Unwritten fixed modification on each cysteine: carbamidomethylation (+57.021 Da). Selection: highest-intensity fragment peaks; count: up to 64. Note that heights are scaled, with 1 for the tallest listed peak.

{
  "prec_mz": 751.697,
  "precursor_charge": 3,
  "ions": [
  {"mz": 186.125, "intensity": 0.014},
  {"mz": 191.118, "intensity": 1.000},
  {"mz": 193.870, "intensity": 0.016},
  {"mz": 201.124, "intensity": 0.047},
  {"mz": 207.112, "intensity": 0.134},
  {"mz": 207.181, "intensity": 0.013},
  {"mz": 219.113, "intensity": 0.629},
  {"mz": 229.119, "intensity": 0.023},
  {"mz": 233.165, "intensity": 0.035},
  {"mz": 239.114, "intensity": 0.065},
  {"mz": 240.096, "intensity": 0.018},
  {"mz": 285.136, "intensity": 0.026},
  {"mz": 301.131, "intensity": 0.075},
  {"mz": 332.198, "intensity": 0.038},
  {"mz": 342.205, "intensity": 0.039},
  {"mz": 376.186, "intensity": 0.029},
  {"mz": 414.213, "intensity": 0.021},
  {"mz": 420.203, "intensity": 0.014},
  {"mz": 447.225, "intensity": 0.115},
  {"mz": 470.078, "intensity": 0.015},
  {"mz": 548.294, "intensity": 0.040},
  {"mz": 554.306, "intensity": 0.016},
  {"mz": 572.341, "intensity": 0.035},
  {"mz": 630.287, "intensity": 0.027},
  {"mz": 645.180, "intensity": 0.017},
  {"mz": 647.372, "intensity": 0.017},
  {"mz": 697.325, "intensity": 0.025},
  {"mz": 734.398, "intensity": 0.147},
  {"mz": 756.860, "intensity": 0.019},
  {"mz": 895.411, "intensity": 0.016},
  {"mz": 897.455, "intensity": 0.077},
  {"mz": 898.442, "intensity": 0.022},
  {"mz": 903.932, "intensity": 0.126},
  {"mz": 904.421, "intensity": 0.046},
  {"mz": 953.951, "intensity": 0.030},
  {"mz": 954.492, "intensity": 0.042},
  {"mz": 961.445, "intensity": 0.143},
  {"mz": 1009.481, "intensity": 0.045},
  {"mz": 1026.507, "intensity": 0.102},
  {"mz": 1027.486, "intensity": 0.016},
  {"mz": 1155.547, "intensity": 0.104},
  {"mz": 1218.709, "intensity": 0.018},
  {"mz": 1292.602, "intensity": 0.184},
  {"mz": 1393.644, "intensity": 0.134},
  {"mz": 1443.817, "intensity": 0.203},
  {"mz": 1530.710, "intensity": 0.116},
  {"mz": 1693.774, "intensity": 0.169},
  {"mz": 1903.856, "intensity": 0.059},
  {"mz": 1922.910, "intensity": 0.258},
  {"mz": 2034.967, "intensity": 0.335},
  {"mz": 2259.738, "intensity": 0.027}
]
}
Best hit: AFLDIYHTHEEYSVNMRK
Conf.: almost certain
Chemical formula: C101H149N27O30S; Explained intensity: 79%; Bonds covered: 13 of 17; Protein: Glutamate dehydrogenase (gdhA, A0A060HPJ2); Location: 379-396; Measured neutral mass: 2252.069 Da; Residues whose order the peaks leave open: A1-F2, N15-K18
Peak assignments:
a2 191.12
b2 219.11
y16 2034.97
y10 1292.60
y13 1693.77
y6 734.40
y15^2 961.45
y11 1393.64
y14^2 903.93
y12 1530.71
b4 447.23
y9 1155.55
y8 1026.51
y7 897.46
internal YH 301.13
internal HT 239.11
y15-H2O 1903.86
internal LD-CO 201.12
y8-NH3 1009.48
y4 548.29
internal LDI 342.21
b3 332.20
internal FLD 376.19
y11^2 697.33
internal LD 229.12
internal IYH 414.21
y12-H2O^2 756.86
y5 647.37
y14-NH3^2 895.41

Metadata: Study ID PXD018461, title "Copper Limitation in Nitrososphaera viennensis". The sample was prepared from Nitrososphaera viennensis EN76. Conditions of this sample: strain: EN76; material: cells; treatment: copper limitation (TETA chelator); time: 13 days; extract: TRIzol protein extract. For digestion, trypsin was used. The instrument was Q Exactive Plus. These are deconvoluted peaks, so an ion of higher charge, the precursor included, can appear at its 1+ m/z.